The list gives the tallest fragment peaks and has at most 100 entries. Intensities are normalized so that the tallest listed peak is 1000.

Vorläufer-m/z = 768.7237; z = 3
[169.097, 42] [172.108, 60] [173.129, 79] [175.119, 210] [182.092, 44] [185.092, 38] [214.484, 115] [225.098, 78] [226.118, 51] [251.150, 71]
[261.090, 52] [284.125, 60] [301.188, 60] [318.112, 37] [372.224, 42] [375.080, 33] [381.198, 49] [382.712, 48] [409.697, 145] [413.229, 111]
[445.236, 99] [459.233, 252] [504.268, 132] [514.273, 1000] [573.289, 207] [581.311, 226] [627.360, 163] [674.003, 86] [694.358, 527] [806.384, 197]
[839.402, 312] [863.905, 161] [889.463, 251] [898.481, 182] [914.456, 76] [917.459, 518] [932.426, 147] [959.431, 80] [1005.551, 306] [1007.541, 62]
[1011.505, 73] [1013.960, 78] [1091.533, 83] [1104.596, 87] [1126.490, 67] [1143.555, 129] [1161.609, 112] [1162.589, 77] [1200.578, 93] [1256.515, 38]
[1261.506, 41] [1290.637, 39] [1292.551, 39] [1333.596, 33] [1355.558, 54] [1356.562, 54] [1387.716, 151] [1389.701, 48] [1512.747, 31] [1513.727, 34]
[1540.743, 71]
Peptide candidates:
- SHREPGPGVPEGPSGVHIPAGGGR (99%)
Mods: none
Molecular formula: C98H154N34O31
Theoretical neutral mass: 2303.1519 Da
Matched intensity: 63%
Cleavages seen: 12 of 23
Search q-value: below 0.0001
From protein: Thyroid receptor-interacting protein 6 (Trip6, Q9Z1Y4)
Position in protein: 219-242
Organism: Mus musculus
Neutral mass: 2303.149 Da
Order taken from the database: S1-H2, E4-G8, S14-V16, P19-G23
Annotated peaks:
175.12	y1+
514.27	y6+
627.36	y7+
382.71	y8++
1007.54	y11+
504.27	y11++
1104.60	y12+
1161.61	y13+
581.31	y13++
1290.64	y14+
1387.72	y15+
694.36	y15++
225.10	b2+
381.20	b3+
409.70	b8++
917.46	b9+
459.23	b9++
1143.56	b11+
1200.58	b12+
1540.74	b16+
839.40	b17++
889.46	y20-NH3++
1512.75	a16+
169.10	int(PA)
185.09	int(PS)
226.12	int(PAG)
251.15	int(HI)
284.13	int(EPG)

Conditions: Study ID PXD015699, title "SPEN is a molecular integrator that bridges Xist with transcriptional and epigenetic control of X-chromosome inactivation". The biological material was derived from Mus musculus. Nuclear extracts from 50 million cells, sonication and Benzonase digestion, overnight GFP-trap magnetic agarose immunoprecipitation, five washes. Sample details: material: nuclear extract; extract: GFP-trap immunoprecipitate. The proteins were cleaved with trypsin. Peptides were fragmented with HCD and the spectra were recorded on Q Exactive HF-X.